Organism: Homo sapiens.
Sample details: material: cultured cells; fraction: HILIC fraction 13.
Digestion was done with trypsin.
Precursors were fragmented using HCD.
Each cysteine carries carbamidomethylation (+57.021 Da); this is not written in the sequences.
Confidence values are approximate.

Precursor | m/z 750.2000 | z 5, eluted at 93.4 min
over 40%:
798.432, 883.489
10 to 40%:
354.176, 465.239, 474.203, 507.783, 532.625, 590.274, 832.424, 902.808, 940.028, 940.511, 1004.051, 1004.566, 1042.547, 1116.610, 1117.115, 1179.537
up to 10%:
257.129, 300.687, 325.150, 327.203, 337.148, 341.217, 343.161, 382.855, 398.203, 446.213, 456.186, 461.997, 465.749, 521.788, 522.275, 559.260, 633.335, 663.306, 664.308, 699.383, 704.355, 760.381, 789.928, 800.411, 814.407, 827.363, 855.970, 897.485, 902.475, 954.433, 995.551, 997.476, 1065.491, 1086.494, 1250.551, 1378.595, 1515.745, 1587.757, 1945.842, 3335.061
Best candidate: LEGEFKQPIPASSMPQQIGIPTSSLTQVVHSAGRR (90%)
Mods: none | Elemental formula: C163H268N48O51S | Theoretical neutral mass: 3745.9574 Da | Matched intensity: 64% | Protein: Serine/threonine-protein kinase WNK1 (WNK1, Q9H4A3) | Position in protein: 1223-1257
Labelled peaks: internal QVV at 327.203, internal PASS at 343.161, internal PQQ at 354.176, b8^2 at 465.239, internal PASSM at 474.203, y15^3 at 532.625, y13^2 at 699.383, b6 at 704.355, y15-NH3^2 at 789.928, y15^2 at 798.432, b7-H2O at 814.407, b7 at 832.424, y17^2 at 883.489, y26^3 at 902.475, y26^3 M+1 at 902.808, y18^2 at 940.028, y19-NH3^2 at 995.551, y19^2 at 1004.051, b9 at 1042.547, y21^2 at 1116.610, y21^2 M+1 at 1117.115, b14 at 1515.745